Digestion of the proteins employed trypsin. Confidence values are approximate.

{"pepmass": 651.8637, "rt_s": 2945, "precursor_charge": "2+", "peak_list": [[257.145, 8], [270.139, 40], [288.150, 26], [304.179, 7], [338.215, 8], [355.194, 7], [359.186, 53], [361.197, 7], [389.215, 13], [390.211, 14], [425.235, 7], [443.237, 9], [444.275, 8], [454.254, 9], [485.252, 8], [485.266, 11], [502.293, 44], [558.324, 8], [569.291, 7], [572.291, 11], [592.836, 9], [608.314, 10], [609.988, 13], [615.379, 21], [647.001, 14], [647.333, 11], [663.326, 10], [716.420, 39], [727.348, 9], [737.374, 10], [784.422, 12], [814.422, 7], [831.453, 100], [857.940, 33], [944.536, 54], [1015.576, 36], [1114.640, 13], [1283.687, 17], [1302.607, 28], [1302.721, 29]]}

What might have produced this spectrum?
TSVALDTILNQK (99%)

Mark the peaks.
270.139 (b3-H2O), 288.150 (b3), 359.186 (b4), 389.215 (y3), 485.266 (y4-NH3), 502.293 (y4), 569.291 (b6-H2O), 592.836 (y11-NH3++), 615.379 (y5), 716.420 (y6), 814.422 (y7-NH3), 831.453 (y7), 944.536 (y8), 1015.576 (y9), 1114.640 (y10), 1302.721 (p)

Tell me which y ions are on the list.
y3, y4, y5, y6, y7, y8, y9 and y10.

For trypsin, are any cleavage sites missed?
Missed sites: 0.